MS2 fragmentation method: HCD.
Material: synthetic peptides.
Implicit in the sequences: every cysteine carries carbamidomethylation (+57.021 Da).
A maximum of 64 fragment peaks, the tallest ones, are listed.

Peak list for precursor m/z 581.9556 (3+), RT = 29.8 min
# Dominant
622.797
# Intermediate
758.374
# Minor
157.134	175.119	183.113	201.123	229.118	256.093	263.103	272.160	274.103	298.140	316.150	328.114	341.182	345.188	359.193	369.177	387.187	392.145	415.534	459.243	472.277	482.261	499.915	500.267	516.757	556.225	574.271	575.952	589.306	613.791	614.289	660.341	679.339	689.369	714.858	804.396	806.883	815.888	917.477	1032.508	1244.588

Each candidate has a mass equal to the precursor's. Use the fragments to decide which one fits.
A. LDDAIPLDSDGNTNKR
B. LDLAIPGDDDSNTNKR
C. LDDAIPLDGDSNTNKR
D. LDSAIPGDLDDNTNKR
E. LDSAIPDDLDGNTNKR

E fits best. In terms of matched b and y ions, the counts are 7 for A, 4 for B, 4 for C, 12 for D and 19 for E.

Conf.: 99%
Fragment assignments: y(1) at 175.119 | a(2) at 201.123 | b(2) at 229.118 | DSA-H2O internal at 256.093 | SAI internal at 272.160 | DSA internal at 274.103 | b(3)-H2O at 298.140 | b(3) at 316.150 | PDD internal at 328.114 | y(6)^2 at 345.188 | a(4) at 359.193 | b(4)-H2O at 369.177 | b(4) at 387.187 | y(8)^2 at 459.243 | a(5) at 472.277 | b(5)-H2O at 482.261 | b(5) at 500.267 | y(9)^2 at 516.757 | PDDLD internal at 556.225 | y(10)^2 at 574.271 | parent-H2O^3 at 575.952 | y(11)-H2O^2 at 613.791 | y(11)-NH3^2 at 614.289 | y(11)^2 at 622.797 | y(12)^2 at 679.339 | y(6) at 689.369 | y(13)^2 at 714.858 | y(14)^2 at 758.374 | y(7) at 804.396 | y(15)-H2O^2 at 806.883 | y(15)^2 at 815.888 | y(8) at 917.477 | y(9) at 1032.508 | y(11) at 1244.588